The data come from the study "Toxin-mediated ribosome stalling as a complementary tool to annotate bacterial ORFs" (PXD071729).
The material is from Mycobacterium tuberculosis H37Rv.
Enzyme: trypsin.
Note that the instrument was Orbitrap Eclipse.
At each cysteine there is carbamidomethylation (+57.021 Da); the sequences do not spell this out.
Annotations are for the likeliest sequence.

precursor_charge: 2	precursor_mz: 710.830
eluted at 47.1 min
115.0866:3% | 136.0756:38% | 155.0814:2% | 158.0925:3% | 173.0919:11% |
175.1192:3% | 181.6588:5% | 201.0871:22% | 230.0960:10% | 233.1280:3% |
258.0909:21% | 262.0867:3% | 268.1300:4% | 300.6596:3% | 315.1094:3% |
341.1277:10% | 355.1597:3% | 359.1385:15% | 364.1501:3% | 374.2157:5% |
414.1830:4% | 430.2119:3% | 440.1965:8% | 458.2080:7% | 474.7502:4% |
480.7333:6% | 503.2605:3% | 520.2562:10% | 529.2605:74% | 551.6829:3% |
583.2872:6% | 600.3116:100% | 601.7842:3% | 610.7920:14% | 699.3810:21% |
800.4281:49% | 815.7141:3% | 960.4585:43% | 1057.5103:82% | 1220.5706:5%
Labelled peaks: y1+ at 175.1192, y3+ at 374.2157, y4+ at 503.2605, y5+ at 600.3116, y6+ at 699.3810, y7+ at 800.4281, y8+ at 960.4585, y8++ at 480.7333, y9+ at 1057.5103, y9++ at 529.2605, y10+ at 1220.5706, y10++ at 610.7920, b2+ at 201.0871, b3+ at 364.1501, y1-NH3+ at 158.0925, y5-NH3+ at 583.2872, y9-H2O++ at 520.2562, y10-H2O++ at 601.7842, a2+ at 173.0919, PC-CO internal at 230.0960, PC internal at 258.0909, CT internal at 262.0867, PCT-H2O internal at 341.1277, PEQ internal at 355.1597, PCT internal at 359.1385, PCTV internal at 458.2080, imm. Y at 136.0756
Candidate: AEYPCTVPEQAR (high)
Modifications: only the fixed ones
Formula: C60H93N17O21S
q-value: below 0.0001
Protein: L-aspartate oxidase (nadB, P9WJJ9)
Taxon: Mycobacterium tuberculosis
Precursor neutral mass: 1419.645 Da
Order taken from the database: A1-E2, Q10-A11